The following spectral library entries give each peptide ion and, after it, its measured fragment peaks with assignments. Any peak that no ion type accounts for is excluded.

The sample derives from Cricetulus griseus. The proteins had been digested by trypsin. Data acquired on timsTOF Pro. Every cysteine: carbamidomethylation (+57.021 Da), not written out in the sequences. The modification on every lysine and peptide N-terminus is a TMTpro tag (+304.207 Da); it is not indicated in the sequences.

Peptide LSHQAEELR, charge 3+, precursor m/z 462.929
102.0560 5 (immonium E); 110.0730 100 (immonium H); 158.0910 16 (y1-NH3); 288.2070 3 (y2); 305.2150 4 (whole tag);
330.1320 4 (int(AEE)); 390.3010 5 (a1); 418.2990 9 (b1); 487.3220 3 (b2-H2O); 505.3310 18 (b2);
617.3210 14 (y5); 728.3580 5 (y6-NH3)
Estimated probability: 85%